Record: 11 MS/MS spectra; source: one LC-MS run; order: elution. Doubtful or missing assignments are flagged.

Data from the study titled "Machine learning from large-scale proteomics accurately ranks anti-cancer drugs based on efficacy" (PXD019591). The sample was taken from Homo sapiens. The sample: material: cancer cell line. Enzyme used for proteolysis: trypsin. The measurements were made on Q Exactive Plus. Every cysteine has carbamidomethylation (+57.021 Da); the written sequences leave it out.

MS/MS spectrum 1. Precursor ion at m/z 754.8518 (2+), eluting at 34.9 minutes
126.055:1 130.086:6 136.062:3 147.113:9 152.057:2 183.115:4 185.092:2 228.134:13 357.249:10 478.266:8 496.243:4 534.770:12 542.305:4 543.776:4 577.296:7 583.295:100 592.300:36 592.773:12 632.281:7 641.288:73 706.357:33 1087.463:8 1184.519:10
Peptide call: INPPSSGGTSSS[Phospho]PIK (prob. 35%) / INPPSS[Phospho]GGTSSSPIK (prob. 10%) / INPPS[Phospho]SGGTSSSPIK (prob. 10%) / INPPSSGGTS[Phospho]SSPIK (prob. 10%)
Matched peaks (top candidate): y1-17 130.09; y1 147.11; internal-PS 185.09; b2 228.13; y3 357.25; y12-98^2 543.78; y13-98^2 592.30; y13-18^2 632.28; y13^2 641.29; y11 1087.46; y12 1184.52

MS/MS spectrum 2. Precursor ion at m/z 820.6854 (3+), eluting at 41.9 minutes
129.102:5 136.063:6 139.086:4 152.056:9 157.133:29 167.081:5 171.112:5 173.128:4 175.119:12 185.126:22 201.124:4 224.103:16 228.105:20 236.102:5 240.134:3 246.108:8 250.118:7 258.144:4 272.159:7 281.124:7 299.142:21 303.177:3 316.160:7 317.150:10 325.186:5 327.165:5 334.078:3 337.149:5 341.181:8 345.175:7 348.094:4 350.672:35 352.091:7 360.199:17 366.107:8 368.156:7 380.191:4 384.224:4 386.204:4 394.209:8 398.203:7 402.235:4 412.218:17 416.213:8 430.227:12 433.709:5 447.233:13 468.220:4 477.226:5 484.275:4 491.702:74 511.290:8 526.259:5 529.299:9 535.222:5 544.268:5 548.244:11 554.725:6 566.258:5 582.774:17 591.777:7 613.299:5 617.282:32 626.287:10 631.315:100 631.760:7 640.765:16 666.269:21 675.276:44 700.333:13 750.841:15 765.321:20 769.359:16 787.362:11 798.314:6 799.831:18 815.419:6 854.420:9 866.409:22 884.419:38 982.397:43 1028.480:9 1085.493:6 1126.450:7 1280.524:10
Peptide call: ALSSAVQASPTS[Phospho]PGGSPSS[Phospho]PSSGQR (prob. 90%)
Protein match: Histone-lysine N-methyltransferase 2A (KMT2A, Q03164)
Matched peaks: a2 157.13; internal-AV 171.11; internal-LS-28 173.13; y1 175.12; b2 185.13; internal-LS 201.12; internal-SAV-18 240.13; internal-SSA 246.11; internal-SAV 258.14; b3 272.16; y2 303.18; y6^2 316.16; internal-PSS[Phospho]-18 334.08; b4-18 341.18; internal-SSAV 345.18; internal-PTS[Phospho]-18 348.09; y7-98^2 350.67; internal-PSS[Phospho] 352.09; y3 360.20; internal-PTS[Phospho] 366.11; internal-SAVQ 386.20; a5 402.24; b5-18 412.22; b5 430.23; y4 447.23; y9^2 491.70; b6-18 511.29; b6 529.30; y10^2 535.22; y11-18^2 554.73; y13-98^2 591.78; y6-18 613.30; y6 631.32; y13-18^2 631.76; y13^2 640.77; y14-98^2 675.28; y7-98 700.33; y8-98 787.36; y7 798.31; b9 815.42; y9-98 884.42; y9 982.40; y11-98 1028.48; y12-98 1085.49; y11 1126.45; y13 1280.52

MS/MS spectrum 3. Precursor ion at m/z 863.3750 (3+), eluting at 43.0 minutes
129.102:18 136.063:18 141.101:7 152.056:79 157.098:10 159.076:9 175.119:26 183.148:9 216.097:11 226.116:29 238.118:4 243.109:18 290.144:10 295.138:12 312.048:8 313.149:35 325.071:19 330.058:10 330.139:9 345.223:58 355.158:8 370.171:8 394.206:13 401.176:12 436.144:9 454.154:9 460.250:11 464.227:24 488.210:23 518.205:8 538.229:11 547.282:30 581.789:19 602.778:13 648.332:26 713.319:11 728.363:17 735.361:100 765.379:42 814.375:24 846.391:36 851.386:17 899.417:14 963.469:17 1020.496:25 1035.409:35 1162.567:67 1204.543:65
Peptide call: SANQSPQSVGSSGVDS[Phospho]GVESTSDGLR (prob. 98%)
Protein match: Phosphatidate phosphatase LPIN1 (LPIN1, Q14693)
Matched peaks: internal-VG-28 129.10; internal-VG 157.10; b2 159.08; y1 175.12; internal-QS 216.10; internal-PQ 226.12; internal-NQ 243.11; internal-QSP-18 295.14; internal-QSP 313.15; internal-NQS 330.14; y3 345.22; b4 401.18; y4 460.25; b5 488.21; y5 547.28; y12-98^2 602.78; y6 648.33; b7 713.32; y7 735.36; y8-18 846.39; b9 899.42; y9 963.47; y10 1020.50; y12-98 1204.54

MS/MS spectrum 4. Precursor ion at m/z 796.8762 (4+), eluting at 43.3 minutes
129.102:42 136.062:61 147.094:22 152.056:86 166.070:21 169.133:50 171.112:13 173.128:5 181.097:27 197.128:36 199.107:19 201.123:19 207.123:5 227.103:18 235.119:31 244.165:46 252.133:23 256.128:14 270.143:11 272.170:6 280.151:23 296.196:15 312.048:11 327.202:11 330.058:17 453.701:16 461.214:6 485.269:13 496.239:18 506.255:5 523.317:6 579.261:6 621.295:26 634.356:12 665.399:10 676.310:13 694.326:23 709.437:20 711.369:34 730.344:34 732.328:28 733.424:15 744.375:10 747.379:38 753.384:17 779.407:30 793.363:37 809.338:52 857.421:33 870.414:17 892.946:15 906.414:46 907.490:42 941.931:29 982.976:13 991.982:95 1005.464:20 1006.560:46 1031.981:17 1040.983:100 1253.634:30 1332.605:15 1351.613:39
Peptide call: SSVKT[Phospho]PEPVVPTAPEPHPTTSTDQPVT[Phospho]PK (prob. 45%) / SS[Phospho]VKTPEPVVPTAPEPHPTTSTDQPVT[Phospho]PK (prob. 25%) / S[Phospho]SVKTPEPVVPTAPEPHPTTSTDQPVT[Phospho]PK (prob. 20%)
Protein match: Mediator of DNA damage checkpoint protein 1 (MDC1, Q14676)
Matched peaks (top candidate): y1-18 129.10; internal-PV-28 169.13; internal-PT-28 171.11; internal-PT-18 181.10; internal-PV 197.13; internal-PT 199.11; internal-PH-28 207.12; internal-PE 227.10; internal-PH 235.12; y2 244.17; internal-PTA-18 252.13; b3-18 256.13; internal-PTA 270.14; internal-PVV 296.20; y3-98 327.20; b8^2 453.70; internal-PEPH 461.21; b5-98 485.27; internal-PTAPE 496.24; y5-98 523.32; y5 621.30; y12^2 676.31; y19^3 694.33; b7-98 711.37; y6-17 732.33; y14-98^2 744.38; y14^2 793.36; b7 809.34; y16-98^2 857.42; y17-98^2 892.95; b9-98 907.49; y17^2 941.93; b9 1005.46; b10-98 1006.56; y19-18^2 1031.98; y19^2 1040.98; y12-98 1253.63; y12 1351.61

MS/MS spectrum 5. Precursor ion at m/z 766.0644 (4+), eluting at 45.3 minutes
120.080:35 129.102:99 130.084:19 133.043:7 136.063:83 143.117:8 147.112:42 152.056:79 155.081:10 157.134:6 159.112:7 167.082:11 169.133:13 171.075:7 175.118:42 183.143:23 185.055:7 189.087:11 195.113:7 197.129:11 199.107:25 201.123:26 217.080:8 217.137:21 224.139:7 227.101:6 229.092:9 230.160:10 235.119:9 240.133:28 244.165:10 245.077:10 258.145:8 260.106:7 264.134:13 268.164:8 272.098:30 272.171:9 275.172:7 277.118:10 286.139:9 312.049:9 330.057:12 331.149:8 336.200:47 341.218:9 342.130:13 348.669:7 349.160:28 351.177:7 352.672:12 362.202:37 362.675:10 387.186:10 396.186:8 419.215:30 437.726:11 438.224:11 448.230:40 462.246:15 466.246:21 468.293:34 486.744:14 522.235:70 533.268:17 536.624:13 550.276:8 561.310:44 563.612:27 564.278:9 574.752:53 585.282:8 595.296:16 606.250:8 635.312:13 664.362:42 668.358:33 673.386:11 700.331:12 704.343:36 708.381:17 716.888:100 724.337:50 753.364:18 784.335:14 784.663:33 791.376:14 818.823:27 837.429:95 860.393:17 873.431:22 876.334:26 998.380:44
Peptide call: IPNHVFEIDEDCEKDEDSSS[Phospho]LCSQK (prob. 95%)
Protein match: Dedicator of cytokinesis protein 11 (DOCK11, Q5JSL3)
Matched peaks: imm F 120.08; y1-18 129.10; y1-17 130.08; imm C(cam) 133.04; y1 147.11; y2-17 258.15; y2 275.17; internal-PNH 349.16; internal-NHV 351.18; y6-98^2 352.67; y3 362.20; y7-98^2 396.19; b7^2 419.22; internal-PNHV 448.23; b4 462.25; y4 522.24; b9^2 533.27; b5 561.31; internal-PNHVF 595.30; y5 635.31; y6-98 704.34; b6 708.38; internal-PNHVFE 724.34; y7-98 791.38; b7 837.43

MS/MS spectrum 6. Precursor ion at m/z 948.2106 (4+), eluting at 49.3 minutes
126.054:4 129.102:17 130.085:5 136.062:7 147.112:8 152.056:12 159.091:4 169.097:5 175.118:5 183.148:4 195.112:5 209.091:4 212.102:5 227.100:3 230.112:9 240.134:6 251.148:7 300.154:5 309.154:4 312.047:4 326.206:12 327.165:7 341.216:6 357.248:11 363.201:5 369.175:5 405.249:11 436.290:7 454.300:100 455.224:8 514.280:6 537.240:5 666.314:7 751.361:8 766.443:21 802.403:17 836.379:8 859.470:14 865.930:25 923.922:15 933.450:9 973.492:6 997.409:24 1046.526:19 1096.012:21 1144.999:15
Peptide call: QPTQPPPLPAAEAEKPESSVSSATGDGNLS[Phospho]PSQPPLK (prob. 85%)
Protein match: Zinc finger E-box-binding homeobox 1 (ZEB1, P37275)
Matched peaks: y1-18 129.10; y1-17 130.09; y1 147.11; internal-PA 169.10; internal-PP 195.11; b2-17 209.09; internal-TQ-18 212.10; internal-PE 227.10; internal-TQ 230.11; internal-PAA 240.13; b3-18 309.15; b3 327.17; y3 357.25; internal-PAAE 369.18; internal-PPPL 405.25; y4-18 436.29; y4 454.30; b4 455.22; y7 766.44; b8 859.47; y8 933.45; y9 1046.53

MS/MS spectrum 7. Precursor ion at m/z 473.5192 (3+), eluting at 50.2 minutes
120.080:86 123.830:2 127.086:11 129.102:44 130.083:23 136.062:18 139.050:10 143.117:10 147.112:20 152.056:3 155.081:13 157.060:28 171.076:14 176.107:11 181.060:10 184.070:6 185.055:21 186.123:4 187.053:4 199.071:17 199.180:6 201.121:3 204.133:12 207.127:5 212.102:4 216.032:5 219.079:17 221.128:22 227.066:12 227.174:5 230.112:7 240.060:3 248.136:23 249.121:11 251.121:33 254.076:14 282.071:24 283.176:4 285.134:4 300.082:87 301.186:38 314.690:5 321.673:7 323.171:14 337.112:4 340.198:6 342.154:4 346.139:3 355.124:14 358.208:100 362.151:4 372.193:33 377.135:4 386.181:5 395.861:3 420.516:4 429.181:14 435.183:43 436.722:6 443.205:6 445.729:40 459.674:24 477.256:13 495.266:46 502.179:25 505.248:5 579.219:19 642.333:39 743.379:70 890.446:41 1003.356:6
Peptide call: S[Phospho]DDMFTFHGPGK (prob. 99%)
Protein match: E3 SUMO-protein ligase RanBP2 (RANBP2, P49792)
Matched peaks: imm F 120.08; internal-GP-28 127.09; y1-18 129.10; y1 147.11; internal-GP 155.08; b2-98 185.06; y2-18 186.12; y2 204.13; internal-GPG 212.10; internal-FT-28 221.13; y5^2 248.14; internal-FT 249.12; y3-18 283.18; internal-FH 285.13; b3-98 300.08; y3 301.19; y6^2 321.67; y4-18 340.20; internal-FHG 342.15; y4 358.21; y7^2 372.19; internal-TFH 386.18; y8-18^2 436.72; internal-TFHG 443.21; y8^2 445.73; y5 495.27; y6 642.33; y7 743.38; y8 890.45

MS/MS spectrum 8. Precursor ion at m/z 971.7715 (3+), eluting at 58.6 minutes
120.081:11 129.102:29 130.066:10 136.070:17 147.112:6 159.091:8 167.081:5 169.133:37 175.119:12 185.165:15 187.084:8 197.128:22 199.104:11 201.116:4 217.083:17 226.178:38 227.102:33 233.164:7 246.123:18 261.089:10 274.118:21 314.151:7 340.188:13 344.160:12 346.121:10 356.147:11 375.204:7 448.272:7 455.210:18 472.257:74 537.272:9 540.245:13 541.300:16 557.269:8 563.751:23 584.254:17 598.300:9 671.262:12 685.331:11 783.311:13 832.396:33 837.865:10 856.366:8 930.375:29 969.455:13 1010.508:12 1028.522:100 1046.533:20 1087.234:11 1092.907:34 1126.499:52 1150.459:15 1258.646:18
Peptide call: SWSEESLKPSDNEQGLPVFSGS[Phospho]PPMK (prob. 85%)
Protein match: BCL-6 corepressor (BCOR, Q6W2J9)
Matched peaks: imm F 120.08; y1-18 129.10; y1 147.11; imm W 159.09; internal-PV-28 169.13; internal-PV 197.13; internal-SE 217.08; a2 246.12; b2 274.12; internal-SEE 346.12; y3 375.20; y4 472.26; y10^2 563.75; y6-98 598.30; internal-PSDNEQ 671.26; y7-98 685.33; y7 783.31; y8-98 832.40; b15^2 837.87; y8 930.38; y10-98 1028.52; y10 1126.50

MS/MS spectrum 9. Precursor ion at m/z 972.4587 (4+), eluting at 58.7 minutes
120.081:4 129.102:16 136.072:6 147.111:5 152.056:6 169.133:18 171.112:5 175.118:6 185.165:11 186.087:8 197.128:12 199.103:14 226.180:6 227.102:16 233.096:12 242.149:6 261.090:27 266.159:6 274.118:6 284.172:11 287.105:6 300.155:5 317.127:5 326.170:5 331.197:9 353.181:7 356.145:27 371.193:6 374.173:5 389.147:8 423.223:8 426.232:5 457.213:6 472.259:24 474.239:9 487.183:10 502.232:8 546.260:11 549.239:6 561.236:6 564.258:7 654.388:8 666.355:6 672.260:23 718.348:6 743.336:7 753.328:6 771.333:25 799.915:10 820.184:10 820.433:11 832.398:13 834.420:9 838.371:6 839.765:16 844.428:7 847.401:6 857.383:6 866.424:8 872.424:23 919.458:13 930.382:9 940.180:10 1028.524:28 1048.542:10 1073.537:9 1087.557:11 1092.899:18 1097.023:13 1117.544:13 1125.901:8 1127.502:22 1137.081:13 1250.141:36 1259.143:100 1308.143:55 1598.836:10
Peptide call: MELGAPEEMGQVPPLDSRPSS[Phospho]PALYFTHDASLVHK (prob. 75%) / MELGAPEEMGQVPPLDS[Phospho]RPSSPALYFTHDASLVHK (prob. 5%) / MELGAPEEMGQVPPLDSRPS[Phospho]SPALYFTHDASLVHK (prob. 5%)
Protein match: TSC22 domain family protein 4 (TSC22D4, Q9Y3Q8)
Matched peaks (top candidate): imm F 120.08; y1-18 129.10; y1 147.11; a2 233.10; internal-LGA 242.15; b2 261.09; y2-18 266.16; y2 284.17; internal-ELG 300.16; internal-MGQ 317.13; internal-PLD 326.17; internal-PEE 356.15; internal-ELGA 371.19; b3 374.17; internal-PPLD 423.22; a5 474.24; internal-PEEM 487.18; b5 502.23; y6 654.39; internal-PPLDSR 666.36; internal-PEEMGQ 672.26; y14^2 799.92; y15-98^2 834.42; b8 857.38; y23^3 872.42; y19^2 1097.02; y23-98^2 1259.14; y23^2 1308.14; y14 1598.84

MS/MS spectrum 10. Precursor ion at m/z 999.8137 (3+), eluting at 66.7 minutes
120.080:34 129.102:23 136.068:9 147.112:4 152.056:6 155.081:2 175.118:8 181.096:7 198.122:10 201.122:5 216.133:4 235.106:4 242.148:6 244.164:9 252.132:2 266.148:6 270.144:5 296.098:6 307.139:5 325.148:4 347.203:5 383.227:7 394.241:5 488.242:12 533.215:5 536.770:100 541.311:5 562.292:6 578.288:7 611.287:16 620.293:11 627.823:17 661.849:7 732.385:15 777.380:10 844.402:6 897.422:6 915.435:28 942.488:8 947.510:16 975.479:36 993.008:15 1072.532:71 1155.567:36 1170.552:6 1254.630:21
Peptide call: LPTAPFGCAPGTSFLQVT[Phospho]PPTSQNTTAR (prob. 90%)
Protein match: Zinc finger protein 280C (ZNF280C, Q8ND82)
Matched peaks: imm F 120.08; internal-PG 155.08; y1 175.12; internal-SF 235.11; internal-LQ 242.15; internal-PTA-18 252.13; internal-PTA 270.14; y3 347.20; b4 383.23; y9^2 488.24; internal-PFGCA 533.22; y10^2 536.77; y5 562.29; y11-98^2 578.29; y12-98^2 627.82; y7 777.38; b8 844.40; b9-18 897.42; b9 915.44; y9 975.48; y19-98^2 993.01; y10 1072.53; y11-98 1155.57; b12 1170.55; y12-98 1254.63

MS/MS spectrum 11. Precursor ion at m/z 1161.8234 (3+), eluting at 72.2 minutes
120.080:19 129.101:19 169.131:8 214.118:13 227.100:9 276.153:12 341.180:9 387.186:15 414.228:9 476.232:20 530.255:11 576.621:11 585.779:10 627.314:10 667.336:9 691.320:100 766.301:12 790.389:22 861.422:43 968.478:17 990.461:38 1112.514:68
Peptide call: NVLSS[Phospho]LAVYAEDS[Phospho]EPESDGEAGIEAVGSAAEEK (prob. 15%) / NVLSS[Phospho]LAVYAEDSEPES[Phospho]DGEAGIEAVGSAAEEK (prob. 15%) / NVLSSLAVYAEDS[Phospho]EPES[Phospho]DGEAGIEAVGSAAEEK (prob. 15%) / NVLS[Phospho]SLAVYAEDS[Phospho]EPESDGEAGIEAVGSAAEEK (prob. 10%)
Matched peaks (top candidate): y1-18 129.10; b2 214.12; internal-EP 227.10; y2 276.15; y3-18 387.19; b4 414.23; y4 476.23; y7 691.32; y8 790.39; y9 861.42; y10 990.46